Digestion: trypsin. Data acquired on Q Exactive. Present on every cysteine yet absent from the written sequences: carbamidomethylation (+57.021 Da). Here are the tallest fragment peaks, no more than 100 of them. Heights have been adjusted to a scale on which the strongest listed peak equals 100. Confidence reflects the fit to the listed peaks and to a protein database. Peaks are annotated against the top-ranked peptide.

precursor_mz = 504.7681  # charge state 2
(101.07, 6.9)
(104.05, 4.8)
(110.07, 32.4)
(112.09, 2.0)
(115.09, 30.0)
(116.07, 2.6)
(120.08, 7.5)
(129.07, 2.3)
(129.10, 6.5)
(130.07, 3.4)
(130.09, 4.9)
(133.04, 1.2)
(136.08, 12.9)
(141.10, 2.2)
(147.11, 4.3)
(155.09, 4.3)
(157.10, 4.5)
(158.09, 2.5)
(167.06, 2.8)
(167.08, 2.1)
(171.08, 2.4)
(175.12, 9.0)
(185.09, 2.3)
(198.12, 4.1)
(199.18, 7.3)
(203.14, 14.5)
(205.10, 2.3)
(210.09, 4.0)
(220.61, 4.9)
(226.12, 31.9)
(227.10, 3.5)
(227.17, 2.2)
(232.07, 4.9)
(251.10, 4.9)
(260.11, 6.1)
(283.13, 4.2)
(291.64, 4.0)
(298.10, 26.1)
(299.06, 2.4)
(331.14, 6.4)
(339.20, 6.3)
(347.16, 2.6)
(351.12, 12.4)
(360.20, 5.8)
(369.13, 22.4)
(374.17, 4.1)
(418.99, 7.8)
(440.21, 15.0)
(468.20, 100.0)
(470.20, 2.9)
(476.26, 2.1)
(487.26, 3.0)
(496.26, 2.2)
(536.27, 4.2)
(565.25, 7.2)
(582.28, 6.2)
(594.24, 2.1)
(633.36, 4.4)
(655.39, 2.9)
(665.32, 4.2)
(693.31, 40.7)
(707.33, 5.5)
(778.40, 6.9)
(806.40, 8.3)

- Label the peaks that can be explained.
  {"y2": 203.14, "b2": 298.10, "b3": 369.13, "b4": 468.20, "b5": 565.25, "b5^2": 283.13, "b6": 693.31, "b6^2": 347.16, "b7": 806.40, "b3-H2O": 351.12, "a4": 440.21, "a6": 665.32, "a7": 778.40, "int. PQ-CO": 198.12, "int. LI-CO": 199.18, "int. PQ": 226.12, "int. LI": 227.17, "int. CA": 232.07, "int. CAV": 331.14, "int. PQL": 339.20, "imm(Q)": 101.07, "imm(H)": 110.07, "imm(C(cam))": 133.04}

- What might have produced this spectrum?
  HCAVPQLIA
Confidence: 0.98

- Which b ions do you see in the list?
  b2, b3, b4, b5, b6 and b7.